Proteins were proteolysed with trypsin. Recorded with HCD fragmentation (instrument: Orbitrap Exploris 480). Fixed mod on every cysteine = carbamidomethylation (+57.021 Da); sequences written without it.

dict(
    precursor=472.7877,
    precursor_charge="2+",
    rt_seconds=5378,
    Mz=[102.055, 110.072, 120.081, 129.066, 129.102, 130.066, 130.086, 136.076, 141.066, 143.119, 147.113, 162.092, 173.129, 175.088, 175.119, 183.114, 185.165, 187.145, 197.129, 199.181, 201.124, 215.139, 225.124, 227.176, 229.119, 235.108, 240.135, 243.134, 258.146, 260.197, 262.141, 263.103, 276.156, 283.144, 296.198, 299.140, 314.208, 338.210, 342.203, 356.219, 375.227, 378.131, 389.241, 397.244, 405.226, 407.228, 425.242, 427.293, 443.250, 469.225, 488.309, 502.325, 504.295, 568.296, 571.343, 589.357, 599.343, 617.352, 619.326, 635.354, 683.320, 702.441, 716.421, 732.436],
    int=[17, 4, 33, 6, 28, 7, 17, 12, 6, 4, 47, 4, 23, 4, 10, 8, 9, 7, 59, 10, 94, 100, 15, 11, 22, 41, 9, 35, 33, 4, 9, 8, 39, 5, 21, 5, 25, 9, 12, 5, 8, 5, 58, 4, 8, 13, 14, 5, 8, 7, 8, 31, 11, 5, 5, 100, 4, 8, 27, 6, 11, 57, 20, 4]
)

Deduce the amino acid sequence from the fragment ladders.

The precursor ion (m/z 472.7877, charge 2+) has a neutral mass of 943.561 Da.

Reading the y ions from the C-terminus, with water plus a proton (19.018) as the start:
y1 147.113: +128.095 = K
y2 276.156: +129.043 = E
y3 389.241: +113.085 = L/I
y4 502.325: +113.084 = L/I
y5 589.357: +87.032 = S
y6 702.441: +113.084 = L/I
Difference between MH+ and the last y ion: 242.13 = a gap consistent with E + L/I, or K + N

Here is the b series, read from the N-terminus and starting from a proton (1.007):
b2 243.134: +242.127 = a gap consistent with E + L/I, or K + N
b3 356.219: +113.085 = L/I
b4 443.250: +87.031 = S

The steps fix (242.127 Da)LSLLEK, where a mass stands for residues that they leave open. Each L may be isoleucine.

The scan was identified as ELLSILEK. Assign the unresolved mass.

EL accounts for the 242.127 gap (calc. 242.127).
Calculated mass 943.559 Da; observed 943.561 Da.

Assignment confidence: near certain, 98%
Peaks accounted for: 147.113 = y1+ +K; 276.156 = y2+ +E; 389.241 = y3+ +L; 502.325 = y4+ +I; 589.357 = y5+ +S; 702.441 = y6+ +L; 243.134 = b2+ +EL; 356.219 = b3+ +L; 443.250 = b4+ +S; 129.102 = y1-H2O+; 130.086 = y1-NH3+; 258.146 = y2-H2O+; 571.343 = y5-H2O+; 225.124 = b2-H2O+; 338.210 = b3-H2O+; 425.242 = b4-H2O+; 102.055 = a1+; 215.139 = a2+; 173.129 = int. LS-CO; 183.114 = int. LS-H2O; 199.181 = int. LL-CO; 201.124 = int. LS; 227.176 = int. LL; 296.198 = int. LLS-H2O; 314.208 = int. LLS; 427.293 = int. LLSI